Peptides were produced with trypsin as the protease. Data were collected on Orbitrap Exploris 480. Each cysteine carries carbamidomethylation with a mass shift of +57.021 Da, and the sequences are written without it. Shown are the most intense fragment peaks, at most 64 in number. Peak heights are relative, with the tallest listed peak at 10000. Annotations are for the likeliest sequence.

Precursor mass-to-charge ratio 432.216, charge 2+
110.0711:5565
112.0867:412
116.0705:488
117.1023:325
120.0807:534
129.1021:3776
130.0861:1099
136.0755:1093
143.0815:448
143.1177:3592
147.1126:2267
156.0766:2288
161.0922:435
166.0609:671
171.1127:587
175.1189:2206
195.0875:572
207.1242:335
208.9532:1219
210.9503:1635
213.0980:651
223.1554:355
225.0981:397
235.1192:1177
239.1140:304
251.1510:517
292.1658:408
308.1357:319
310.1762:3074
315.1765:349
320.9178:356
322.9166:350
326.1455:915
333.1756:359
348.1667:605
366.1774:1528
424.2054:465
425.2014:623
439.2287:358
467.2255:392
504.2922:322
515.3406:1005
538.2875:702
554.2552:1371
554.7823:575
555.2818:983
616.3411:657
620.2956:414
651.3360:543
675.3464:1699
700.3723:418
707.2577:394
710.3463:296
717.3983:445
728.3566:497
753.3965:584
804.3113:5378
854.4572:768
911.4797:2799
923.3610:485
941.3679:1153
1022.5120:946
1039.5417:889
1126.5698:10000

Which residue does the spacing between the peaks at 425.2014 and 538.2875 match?
Difference 113.0861, in line with leucine or isoleucine (L/I) (residue mass 113.0841).

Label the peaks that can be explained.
{"y1+ +K": 147.11, "y2+ +Y": 310.18, "y3+ +D": 425.20, "y4+ +I": 538.29, "y5+ +H": 675.35, "b3+ +STH": 326.15, "b4+ +I": 439.23, "b5+ +D": 554.26, "y1-H2O+": 129.10, "y1-NH3+": 130.09, "y2-H2O+": 292.17, "b3-H2O+": 308.14, "a2+": 161.09, "internal HID": 366.18, "internal THID": 467.23, "Imm-H": 110.07, "Imm-Y": 136.08}

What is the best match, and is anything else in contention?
{"STHIDYK": "firm"}

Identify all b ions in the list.
b3, b4 and b5.

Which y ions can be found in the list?
y1, y2, y3, y4 and y5.